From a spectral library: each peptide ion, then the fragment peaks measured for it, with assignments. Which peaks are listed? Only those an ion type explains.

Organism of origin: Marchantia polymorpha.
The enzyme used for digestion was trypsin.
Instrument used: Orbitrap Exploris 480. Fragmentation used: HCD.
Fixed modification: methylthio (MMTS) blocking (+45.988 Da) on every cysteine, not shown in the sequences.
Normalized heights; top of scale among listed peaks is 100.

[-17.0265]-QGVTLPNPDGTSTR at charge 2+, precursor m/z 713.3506
173.128 <2> <int VT-CO>
175.119 <5> <y1>
183.113 <5> <int VT-H2O>
183.149 <4> <int LP-CO>
184.108 <2> <int PN-CO>
201.123 <3> <int VT>
211.144 <4> <int LP>
212.103 <12> <int PN>
240.134 <6> <a3>
268.128 <5> <b3>
341.181 <4> <a4>
351.166 <52> <b4-H2O>
363.197 <2> <y3>
367.177 <2> <y7^2>
369.176 <29> <b4>
464.250 <6> <y4>
472.724 <4> <y9^2>
482.260 <2> <b5>
521.266 <22> <y5>
733.345 <30> <y7>
847.388 <7> <y8>
926.432 <3> <y9-H2O>
927.418 <4> <y9-NH3>
944.441 <100> <y9>
1057.524 <3> <y10>
Probability correct: 99%

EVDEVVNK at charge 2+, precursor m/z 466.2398
129.102 <61> <y1-H2O>
130.086 <19> <y1-NH3>
147.112 <29> <y1>
201.123 <100> <a2>
211.107 <36> <b2-H2O>
229.118 <12> <b2>
244.129 <16> <y2-NH3>
261.156 <91> <y2>
326.134 <38> <b3-H2O>
344.145 <41> <b3>
360.224 <58> <y3>
455.176 <9> <b4-H2O>
459.292 <41> <y4>
570.325 <14> <y5-H2O>
588.335 <12> <y5>
703.361 <65> <y6>
Probability correct: 99%

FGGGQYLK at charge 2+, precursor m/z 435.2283
120.081 <100> <Imm-F>
129.102 <4> <y1-H2O>
130.086 <3> <y1-NH3>
136.076 <2> <Imm-Y>
147.113 <6> <y1>
177.102 <7> <a2>
186.087 <2> <int GQ>
205.097 <5> <b2>
243.108 <4> <int GGQ>
260.196 <4> <y2>
300.130 <4> <int GGGQ>
349.151 <1> <int GQY>
406.171 <2> <int GGQY>
423.259 <5> <y3>
608.339 <2> <y5>
665.360 <9> <y6>
722.382 <28> <y7>
Probability correct: 99%

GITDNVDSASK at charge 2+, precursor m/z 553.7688
129.102 <17> <y1-H2O>
130.086 <3> <y1-NH3>
143.118 <100> <a2>
147.113 <6> <y1>
171.113 <22> <b2>
186.124 <2> <int NV-CO>
189.087 <6> <int TD-CO>
199.071 <1> <int TD-H2O>
214.118 <2> <int NV>
216.134 <3> <y2-H2O>
217.082 <10> <int TD>
230.077 <3> <int DN>
234.144 <10> <y2>
254.149 <1> <b3-H2O>
272.159 <3> <b3>
305.182 <6> <y3>
329.145 <2> <int DNV>
331.124 <7> <int TDN>
369.176 <1> <b4-H2O>
374.202 <1> <y4-H2O>
392.213 <16> <y4>
430.192 <2> <int TDNV>
459.710 <1> <y9-H2O^2>
460.206 <1> <y9-NH3^2>
484.201 <1> <b5-NH3>
489.230 <2> <y5-H2O>
507.240 <22> <y5>
544.762 <3> <precursor-H2O^2>
606.308 <12> <y6>
720.351 <24> <y7>
817.367 <2> <y8-H2O>
818.354 <2> <y8-NH3>
835.378 <21> <y8>
918.414 <5> <y9-H2O>
936.425 <38> <y9>
Probability correct: 99%